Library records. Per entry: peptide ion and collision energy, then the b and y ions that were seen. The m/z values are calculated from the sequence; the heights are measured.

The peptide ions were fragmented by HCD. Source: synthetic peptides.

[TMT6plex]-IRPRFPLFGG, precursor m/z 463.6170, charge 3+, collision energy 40
133.061: 100.0 [y(2)]
250.181: 32.6 [b(2)^2]
280.129: 25.6 [y(3)]
298.708: 2.3 [b(3)^2]
343.254: 16.3 [b(1)]
376.758: 62.8 [b(4)^2]
450.292: 16.3 [b(5)^2]
498.819: 79.1 [b(6)^2]
555.361: 67.5 [b(7)^2]
628.895: 7.0 [b(8)^2]
890.488: 16.3 [y(8)]
996.630: 4.7 [b(6)]

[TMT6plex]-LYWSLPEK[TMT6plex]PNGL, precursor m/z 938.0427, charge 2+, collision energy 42
303.166: 3.0 [y(3)]
343.254: 100.0 [b(1)]
400.219: 10.0 [y(4)]
506.318: 71.0 [b(2)]
692.397: 34.0 [b(3)]
738.437: 6.0 [b(8)^2]
757.477: 18.0 [y(5)]
779.429: 53.0 [b(4)]
886.520: 2.0 [y(6)]
892.513: 18.0 [b(5)]
983.572: 28.0 [y(7)]
1096.656: 4.0 [y(8)]
1118.608: 5.0 [b(7)]
1183.688: 3.0 [y(9)]

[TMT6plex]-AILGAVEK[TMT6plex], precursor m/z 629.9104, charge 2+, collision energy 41
301.207: 100.0 [b(1)]
376.276: 46.0 [y(1)]
414.291: 73.0 [b(2)]
505.318: 35.0 [y(2)]
527.375: 30.0 [b(3)]
584.397: 33.0 [b(4)]
604.387: 18.0 [y(3)]
655.434: 41.0 [b(5)]
675.424: 12.0 [y(4)]
732.445: 41.0 [y(5)]
754.502: 17.0 [b(6)]
845.529: 31.0 [y(6)]
883.545: 10.0 [b(7)]
958.613: 13.0 [y(7)]

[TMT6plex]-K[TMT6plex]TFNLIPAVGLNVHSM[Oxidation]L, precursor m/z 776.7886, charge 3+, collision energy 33
279.137: 1.0 [y(2)]
344.742: 1.0 [b(2)^2]
366.169: 3.0 [y(3)]
418.276: 3.0 [b(3)^2]
475.297: 42.0 [b(4)^2]
503.228: 13.0 [y(4)]
531.839: 100.0 [b(5)^2]
577.305: 4.0 [y(11)^2]
587.428: 2.0 [b(1)]
588.381: 83.0 [b(6)^2]
602.297: 2.0 [y(5)]
636.908: 1.0 [b(7)^2]
672.426: 10.0 [b(8)^2]
716.340: 2.0 [y(6)]
721.960: 5.0 [b(9)^2]
750.471: 10.0 [b(10)^2]
807.013: 4.0 [b(11)^2]
864.035: 6.0 [b(12)^2]
886.445: 4.0 [y(8)]
913.569: 4.0 [b(13)^2]
949.587: 3.0 [b(4)]
985.514: 2.0 [y(9)]
1056.551: 1.0 [y(10)]
1062.671: 7.0 [b(5)]
1153.603: 10.0 [y(11)]
1175.755: 10.0 [b(6)]

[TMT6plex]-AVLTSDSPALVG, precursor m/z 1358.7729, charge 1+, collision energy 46
301.207: 100.0 [b(1)]
400.276: 50.0 [b(2)]
513.360: 19.0 [b(3)]
614.407: 6.0 [b(4)]
701.440: 2.0 [b(5)]
816.466: 9.0 [b(6)]
903.498: 1.0 [b(7)]

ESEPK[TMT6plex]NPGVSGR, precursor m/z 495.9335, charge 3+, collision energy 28
175.119: 21.9 [y(1)]
217.082: 7.3 [b(2)]
232.140: 3.1 [y(2)]
286.661: 56.2 [y(6)^2]
319.172: 18.8 [y(3)]
343.683: 3.1 [y(7)^2]
346.124: 2.1 [b(3)]
418.241: 18.8 [y(4)]
475.262: 40.6 [y(5)]
522.312: 10.4 [y(8)^2]
570.838: 67.7 [y(9)^2]
572.315: 100.0 [y(6)]
635.359: 8.3 [y(10)^2]
678.875: 4.2 [y(11)^2]
686.358: 12.5 [y(7)]
800.435: 4.2 [b(5)]
914.478: 7.3 [b(6)]